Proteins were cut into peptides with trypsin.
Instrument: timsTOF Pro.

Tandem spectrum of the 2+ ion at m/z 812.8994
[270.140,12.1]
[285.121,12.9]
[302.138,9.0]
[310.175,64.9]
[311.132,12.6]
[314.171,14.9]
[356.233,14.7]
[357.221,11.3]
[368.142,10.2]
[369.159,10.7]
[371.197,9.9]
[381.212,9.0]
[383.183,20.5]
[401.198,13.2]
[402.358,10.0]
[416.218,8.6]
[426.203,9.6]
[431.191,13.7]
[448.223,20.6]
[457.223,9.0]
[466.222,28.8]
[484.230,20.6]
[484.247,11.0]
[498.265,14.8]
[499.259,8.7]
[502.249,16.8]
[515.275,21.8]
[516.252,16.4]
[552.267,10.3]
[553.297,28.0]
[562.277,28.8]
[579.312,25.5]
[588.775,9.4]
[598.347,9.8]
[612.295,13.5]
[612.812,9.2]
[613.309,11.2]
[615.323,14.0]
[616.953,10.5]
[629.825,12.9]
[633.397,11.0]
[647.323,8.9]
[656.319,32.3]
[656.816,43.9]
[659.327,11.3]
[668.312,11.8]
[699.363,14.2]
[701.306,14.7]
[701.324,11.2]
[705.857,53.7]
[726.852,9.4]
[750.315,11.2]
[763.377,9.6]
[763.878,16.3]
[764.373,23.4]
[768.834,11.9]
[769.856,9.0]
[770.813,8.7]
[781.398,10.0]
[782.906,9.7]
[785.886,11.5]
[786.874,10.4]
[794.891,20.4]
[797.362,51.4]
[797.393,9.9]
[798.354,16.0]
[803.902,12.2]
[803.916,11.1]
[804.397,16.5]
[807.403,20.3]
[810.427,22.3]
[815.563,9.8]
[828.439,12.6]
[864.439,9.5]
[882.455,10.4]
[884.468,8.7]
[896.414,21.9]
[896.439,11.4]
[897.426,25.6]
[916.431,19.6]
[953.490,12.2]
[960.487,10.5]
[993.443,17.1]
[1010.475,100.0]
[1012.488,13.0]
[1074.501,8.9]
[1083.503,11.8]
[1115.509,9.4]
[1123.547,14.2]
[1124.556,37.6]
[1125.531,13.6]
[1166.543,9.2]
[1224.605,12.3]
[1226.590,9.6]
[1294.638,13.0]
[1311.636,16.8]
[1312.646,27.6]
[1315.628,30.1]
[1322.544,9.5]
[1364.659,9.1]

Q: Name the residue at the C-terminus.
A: Lysine, i.e. K.

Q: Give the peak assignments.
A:
mz,ion
310.175,y2+
553.297,y4+
668.312,y5+
797.362,y6+
896.439,y7+
1010.475,y8+
1123.547,y9+
562.277,y9++
1224.605,y10+
612.812,y10++
1311.636,y11+
656.319,y11++
705.857,y12++
763.377,y13++
314.171,b3+
401.198,b4+
502.249,b5+
615.323,b6+
828.439,b8+
1315.628,b12+
993.443,y8-NH3+
647.323,y11-H2O++
484.247,b5-H2O+
810.427,b8-H2O+
803.902,precursor-H2O++
804.397,precursor-NH3++
613.309,y10++ isotope
656.816,y11++ isotope
763.878,y13++ isotope
764.373,y13++ 2nd isotope

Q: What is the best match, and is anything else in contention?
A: VDVSTLNVEDKDYK (99%)